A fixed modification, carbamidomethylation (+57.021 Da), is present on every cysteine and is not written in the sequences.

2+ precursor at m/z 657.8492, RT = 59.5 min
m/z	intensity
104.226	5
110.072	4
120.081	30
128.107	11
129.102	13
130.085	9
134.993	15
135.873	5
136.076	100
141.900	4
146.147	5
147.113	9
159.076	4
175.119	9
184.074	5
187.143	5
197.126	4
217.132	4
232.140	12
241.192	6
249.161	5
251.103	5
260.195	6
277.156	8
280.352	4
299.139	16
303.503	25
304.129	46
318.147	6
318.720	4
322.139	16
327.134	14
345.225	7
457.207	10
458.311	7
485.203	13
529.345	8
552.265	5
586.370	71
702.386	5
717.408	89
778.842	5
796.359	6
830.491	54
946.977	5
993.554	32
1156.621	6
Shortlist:
1. ASYYLMGALLGR (prob. 0.99)
Formula: C60H95N15O16S
Calculated mass: 1313.6802 Da
Mass error: +2.8 ppm
Bonds covered: 10 of 11
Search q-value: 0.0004
Precursor neutral mass: 1313.684 Da
Order not shown by the fragments: A1-S2
Fragment annotation: 136.076 [imm(Y)], 717.408 [y7+], 586.370 [y6+], 830.491 [y8+], 304.129 [b3-H2O+], 993.554 [y9+], 299.139 [int(YY-CO)], 322.139 [b3+], 327.134 [int(YY)], 485.203 [b4+], 232.140 [y2+], 457.207 [a4+], 175.119 [y1+], 277.156 [int(YL)], 529.345 [y5+], 345.225 [y3+], 458.311 [y4+], 1156.621 [y10+], 249.161 [int(YL-CO)], 251.103 [int(SY)], 159.076 [b2+]

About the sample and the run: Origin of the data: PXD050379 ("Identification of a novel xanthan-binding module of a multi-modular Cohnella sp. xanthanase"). Species: Cohnella sp. Recorded for this sample: strain: 56 VKM B-36720; genome: JAZDQE000000000; material: culture supernatant (secretome); extract: in-gel tryptic digest. The peptides come from proteins digested with trypsin. Precursors were fragmented using HCD; instrument: Q Exactive HF.